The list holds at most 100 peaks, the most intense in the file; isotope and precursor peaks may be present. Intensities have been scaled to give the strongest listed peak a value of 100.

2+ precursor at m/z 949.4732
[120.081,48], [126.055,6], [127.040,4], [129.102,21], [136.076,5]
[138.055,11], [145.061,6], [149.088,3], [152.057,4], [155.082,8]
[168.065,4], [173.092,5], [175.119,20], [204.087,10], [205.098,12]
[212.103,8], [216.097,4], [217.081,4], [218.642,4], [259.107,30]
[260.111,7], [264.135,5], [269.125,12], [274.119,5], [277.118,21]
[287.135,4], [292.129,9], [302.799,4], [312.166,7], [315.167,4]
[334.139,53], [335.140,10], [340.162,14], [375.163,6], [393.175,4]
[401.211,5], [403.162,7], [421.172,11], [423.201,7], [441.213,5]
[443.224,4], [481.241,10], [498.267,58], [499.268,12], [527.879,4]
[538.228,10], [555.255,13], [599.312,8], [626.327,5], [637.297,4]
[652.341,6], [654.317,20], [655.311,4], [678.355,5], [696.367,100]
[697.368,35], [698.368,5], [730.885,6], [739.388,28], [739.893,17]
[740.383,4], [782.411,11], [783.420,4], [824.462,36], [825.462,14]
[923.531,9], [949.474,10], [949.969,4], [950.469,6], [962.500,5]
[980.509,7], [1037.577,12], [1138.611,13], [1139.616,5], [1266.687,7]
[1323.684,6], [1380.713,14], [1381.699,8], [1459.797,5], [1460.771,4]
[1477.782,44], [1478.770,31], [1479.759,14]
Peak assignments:
175.119 → y1+
401.211 → y3+
498.267 → y4+
599.312 → y5+
696.367 → y6+
824.462 → y7+
923.531 → y8+
1037.577 → y9+
1138.611 → y10+
1266.687 → y12+
1323.684 → y13+
1380.713 → y14+
1477.782 → y15+
739.388 → y15++
277.118 → b2+
334.139 → b3+
421.172 → b4+
287.135 → y2-NH3+
481.241 → y4-NH3+
678.355 → y6-H2O+
1460.771 → y15-NH3+
730.885 → y15-NH3++
259.107 → b2-H2O+
403.162 → b4-H2O+
393.175 → a4+
949.474 → parent++
145.061 → internal GS
155.082 → internal PG
173.092 → internal AT
205.098 → internal FG
212.103 → internal PGG
216.097 → internal TN
269.125 → internal PGGG
274.119 → internal FGS-H2O
292.129 → internal FGS
315.167 → internal TNV
340.162 → internal PGGGA
120.081 → F immonium
260.111 → b2-H2O+ isotope
335.140 → b3+ isotope
499.268 → y4+ isotope
697.368 → y6+ isotope
698.368 → y6+ 2nd isotope
739.893 → y15++ isotope
825.462 → y7+ isotope
949.969 → parent++ isotope
950.469 → parent++ 2nd isotope
1139.616 → y10+ isotope
Interpretation: (+42.01)-SFGSPGGGATNVKPTPPER
Assignment confidence: confident
Elemental formula: C82H128N24O28
Theoretical neutral mass: 1896.9330 Da
Precursor mass error: -0.6 ppm
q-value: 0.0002
Neutral mass: 1896.932 Da

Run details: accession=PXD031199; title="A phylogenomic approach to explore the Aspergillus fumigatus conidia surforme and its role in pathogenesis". Proteolytic enzyme: trypsin. Instrument for these spectra: Q Exactive HF.